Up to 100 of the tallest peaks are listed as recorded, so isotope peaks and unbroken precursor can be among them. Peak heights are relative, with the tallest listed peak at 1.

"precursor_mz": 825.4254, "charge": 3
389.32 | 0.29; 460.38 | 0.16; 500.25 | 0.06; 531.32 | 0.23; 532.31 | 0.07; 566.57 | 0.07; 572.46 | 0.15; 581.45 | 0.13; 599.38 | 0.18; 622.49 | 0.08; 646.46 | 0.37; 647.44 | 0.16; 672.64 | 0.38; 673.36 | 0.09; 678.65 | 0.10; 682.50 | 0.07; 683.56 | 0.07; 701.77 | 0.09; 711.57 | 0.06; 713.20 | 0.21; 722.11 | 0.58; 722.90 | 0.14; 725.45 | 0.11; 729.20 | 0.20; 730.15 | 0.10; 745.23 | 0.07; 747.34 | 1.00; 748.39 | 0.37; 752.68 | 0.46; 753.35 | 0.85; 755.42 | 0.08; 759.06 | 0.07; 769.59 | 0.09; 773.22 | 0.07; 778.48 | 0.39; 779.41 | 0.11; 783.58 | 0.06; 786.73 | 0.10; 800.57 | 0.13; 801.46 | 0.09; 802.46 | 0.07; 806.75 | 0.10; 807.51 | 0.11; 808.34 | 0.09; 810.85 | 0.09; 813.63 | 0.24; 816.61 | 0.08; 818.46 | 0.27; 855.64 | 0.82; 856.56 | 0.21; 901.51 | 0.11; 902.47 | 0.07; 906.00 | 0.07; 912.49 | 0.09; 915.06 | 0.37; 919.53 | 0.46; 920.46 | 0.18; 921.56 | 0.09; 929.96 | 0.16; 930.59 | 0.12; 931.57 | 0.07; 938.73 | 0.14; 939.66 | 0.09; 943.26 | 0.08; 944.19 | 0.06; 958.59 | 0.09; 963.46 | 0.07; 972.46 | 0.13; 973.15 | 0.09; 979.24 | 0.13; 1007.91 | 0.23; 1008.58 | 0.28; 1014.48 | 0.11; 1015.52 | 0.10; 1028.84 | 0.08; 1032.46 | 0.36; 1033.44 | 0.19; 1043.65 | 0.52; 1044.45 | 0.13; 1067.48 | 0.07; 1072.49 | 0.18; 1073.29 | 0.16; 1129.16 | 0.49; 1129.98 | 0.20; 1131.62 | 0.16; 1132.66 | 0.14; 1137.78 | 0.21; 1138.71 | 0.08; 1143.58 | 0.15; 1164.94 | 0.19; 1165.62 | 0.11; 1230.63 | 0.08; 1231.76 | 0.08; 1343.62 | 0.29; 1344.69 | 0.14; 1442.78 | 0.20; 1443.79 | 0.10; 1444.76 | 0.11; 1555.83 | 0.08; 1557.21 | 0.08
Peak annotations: 389.32: y4, 460.38: y5, 531.32: y6, 646.46: y7, 747.34: y8, 818.46: y9, 919.53: y10, 1032.46: y11, 1131.62: y12, 566.57: y12^2, 773.22: y16^2, 938.73: y19^2, 1137.78: y23^2, 500.25: b5, 599.38: b6, 930.59: b9, 1230.63: b12, 1343.62: b13, 672.64: b13^2, 1442.78: b14, 722.11: b14^2, 1555.83: b15, 778.48: b15^2, 915.06: b18^2, 972.46: b19^2, 1043.65: b21^2, 1129.16: b23^2, 1164.94: b24^2, 901.51: y10-H2O, 1014.48: y11-H2O, 581.45: b6-H2O, 682.50: b7-H2O, 783.58: b8-H2O, 912.49: b9-H2O, 769.59: b15-H2O^2, 855.64: b17-H2O^2, 906.00: b18-H2O^2, 963.46: b19-H2O^2, 532.31: y6 isotope, 647.44: y7 isotope, 748.39: y8 isotope, 920.46: y10 isotope, 931.57: b9 isotope, 1033.44: y11 isotope, 1344.69: b13 isotope, 1443.79: b14 isotope
Candidates:
  VTPTTVTTEADNIVITATDAAGNAK (very strong)
Mods: none; Precursor mass error: -0.2 ppm; Intensity explained: 59%; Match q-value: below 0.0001; Precursor neutral mass: 2473.254 Da; Stretches of unproven order: V1-T2, P3-T5, T7-E9, A10-N12, G22-N23

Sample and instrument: Organisms in this study: Bathymodiolus thermophilus and Bathymodiolus azoricus. Experimental condition: material: gill tissue. The digest was prepared with trypsin. MS2 resolution: low (0.5 m/z tolerance).